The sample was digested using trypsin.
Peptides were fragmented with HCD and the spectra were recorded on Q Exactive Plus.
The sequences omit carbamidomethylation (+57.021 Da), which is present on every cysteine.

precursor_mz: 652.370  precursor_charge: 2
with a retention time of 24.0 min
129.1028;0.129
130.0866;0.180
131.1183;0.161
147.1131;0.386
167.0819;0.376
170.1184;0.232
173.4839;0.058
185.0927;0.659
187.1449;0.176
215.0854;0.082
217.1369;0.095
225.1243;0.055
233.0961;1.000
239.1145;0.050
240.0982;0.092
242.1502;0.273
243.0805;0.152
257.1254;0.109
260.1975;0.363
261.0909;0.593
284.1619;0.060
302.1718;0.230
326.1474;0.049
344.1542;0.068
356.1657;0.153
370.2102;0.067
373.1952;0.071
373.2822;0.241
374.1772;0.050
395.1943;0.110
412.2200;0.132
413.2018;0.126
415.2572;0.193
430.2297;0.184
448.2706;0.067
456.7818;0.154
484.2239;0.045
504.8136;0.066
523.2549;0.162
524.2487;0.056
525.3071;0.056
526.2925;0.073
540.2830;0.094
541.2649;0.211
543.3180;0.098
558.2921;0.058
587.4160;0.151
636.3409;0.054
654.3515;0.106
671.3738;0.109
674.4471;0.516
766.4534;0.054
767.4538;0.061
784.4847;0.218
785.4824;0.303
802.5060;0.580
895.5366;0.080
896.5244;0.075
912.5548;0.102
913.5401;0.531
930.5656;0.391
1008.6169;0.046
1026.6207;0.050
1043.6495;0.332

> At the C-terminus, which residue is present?
It is lysine (K).

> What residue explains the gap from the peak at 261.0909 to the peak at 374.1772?
The difference is 113.0863, which corresponds to leucine or isoleucine (L/I), residue mass 113.0841.

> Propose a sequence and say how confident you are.
- EMLQQSK(hib)ILK [90%]

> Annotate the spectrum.
147.1131 (y1+) | 260.1975 (y2+) | 373.2822 (y3+) | 587.4160 (y4+) | 674.4471 (y5+) | 802.5060 (y6+) | 930.5656 (y7+) | 1043.6495 (y8+) | 261.0909 (b2+) | 374.1772 (b3+) | 129.1028 (y1-H2O+) | 130.0866 (y1-NH3+) | 785.4824 (y6-NH3+) | 912.5548 (y7-H2O+) | 913.5401 (y7-NH3+) | 456.7818 (y7-H2O++) | 1026.6207 (y8-NH3+) | 243.0805 (b2-H2O+) | 356.1657 (b3-H2O+) | 484.2239 (b4-H2O+) | 233.0961 (a2+) | 242.1502 (int LQ) | 257.1254 (int QQ) | 284.1619 (int SK(hib)-H2O) | 302.1718 (int SK(hib)) | 370.2102 (int LQQ) | 412.2200 (int QSK(hib)-H2O) | 415.2572 (int SK(hib)I) | 430.2297 (int QSK(hib)) | 543.3180 (int QSK(hib)I) | 558.2921 (int QQSK(hib))

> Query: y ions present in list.
y1, y2, y3, y4, y5, y6, y7 and y8.

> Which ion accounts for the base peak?
At m/z 233.0961 the ion is a2+, which denotes the first 2 residues (EM), charge 1+, minus CO.

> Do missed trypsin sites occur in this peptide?
No.